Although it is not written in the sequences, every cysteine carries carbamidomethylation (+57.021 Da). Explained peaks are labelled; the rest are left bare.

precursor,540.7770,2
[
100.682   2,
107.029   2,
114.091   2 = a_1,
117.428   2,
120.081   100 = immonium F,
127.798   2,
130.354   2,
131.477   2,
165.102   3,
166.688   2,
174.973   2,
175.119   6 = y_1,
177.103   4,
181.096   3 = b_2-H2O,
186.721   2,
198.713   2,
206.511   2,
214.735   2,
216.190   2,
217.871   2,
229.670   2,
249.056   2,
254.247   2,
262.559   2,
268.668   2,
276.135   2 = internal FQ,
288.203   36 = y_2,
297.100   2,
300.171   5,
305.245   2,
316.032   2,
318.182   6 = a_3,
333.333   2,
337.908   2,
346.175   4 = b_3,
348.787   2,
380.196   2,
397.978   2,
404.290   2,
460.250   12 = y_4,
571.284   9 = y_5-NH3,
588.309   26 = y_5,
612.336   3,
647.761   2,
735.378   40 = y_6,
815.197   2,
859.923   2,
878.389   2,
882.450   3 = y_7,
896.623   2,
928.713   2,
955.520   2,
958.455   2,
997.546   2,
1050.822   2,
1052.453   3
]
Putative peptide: [Acetyl]-VGFFQGDIR (confidence 99%)
Formula: C50H73N13O14 | Share of listed intensity explained: 73% | Bonds covered: 6 of 8 | Observed mass: 1079.539 Da | Stretches of unproven order: V1-G2, G6-D7

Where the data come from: The biological source of the sample is Homo sapiens. Recorded for this sample: clinical group: histologically normal; time: adult; material: liver; extract: SDS-PAGE gel protein fractionation; method: gel fractionation, LTQ Orbitrap Velos; fraction: 09. The peptides come from proteins digested with trypsin. Peptide fragmentation: HCD.